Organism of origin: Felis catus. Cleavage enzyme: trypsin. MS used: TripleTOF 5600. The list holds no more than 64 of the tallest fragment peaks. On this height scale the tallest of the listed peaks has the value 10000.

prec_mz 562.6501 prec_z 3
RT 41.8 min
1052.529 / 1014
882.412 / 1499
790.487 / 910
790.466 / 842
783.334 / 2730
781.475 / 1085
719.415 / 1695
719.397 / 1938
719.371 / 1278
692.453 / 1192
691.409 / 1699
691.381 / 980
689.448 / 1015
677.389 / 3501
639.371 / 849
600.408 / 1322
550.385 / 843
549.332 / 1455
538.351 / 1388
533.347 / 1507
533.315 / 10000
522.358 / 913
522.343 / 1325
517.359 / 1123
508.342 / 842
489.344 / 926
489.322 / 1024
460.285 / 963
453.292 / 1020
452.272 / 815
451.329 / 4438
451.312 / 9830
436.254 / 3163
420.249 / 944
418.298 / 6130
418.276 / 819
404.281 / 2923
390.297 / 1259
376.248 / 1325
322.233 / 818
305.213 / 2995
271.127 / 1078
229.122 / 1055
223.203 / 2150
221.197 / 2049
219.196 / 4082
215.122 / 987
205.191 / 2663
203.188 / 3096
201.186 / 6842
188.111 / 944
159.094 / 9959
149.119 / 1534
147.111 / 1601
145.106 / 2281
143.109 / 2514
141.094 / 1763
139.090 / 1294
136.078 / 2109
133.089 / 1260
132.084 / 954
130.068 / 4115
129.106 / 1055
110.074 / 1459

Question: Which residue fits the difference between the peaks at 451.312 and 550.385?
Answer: The distance between the peaks is 99.073, which fits the residue mass of valine (V), 99.068.

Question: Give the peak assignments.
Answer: 451.312 (y1) | 550.385 (y2) | 781.475 (y5) | 418.298 (b1) | 533.315 (b2) | 719.397 (b3) | 533.347 (y2-NH3) | 390.297 (a1) | 691.409 (a3) | 159.094 (W immonium) | 305.213 (cleaved tag)

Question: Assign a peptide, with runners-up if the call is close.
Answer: (itraq8)-LDWWGSSVK(itraq8)
Confidence: confident, 99%

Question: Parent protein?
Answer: Chymotrypsin like elastase 3B (LOC101094275, A0ABI8AKY1), residues 191 to 199.

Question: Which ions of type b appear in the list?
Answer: b1, b2 and b3.

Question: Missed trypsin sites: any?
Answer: Count: 0.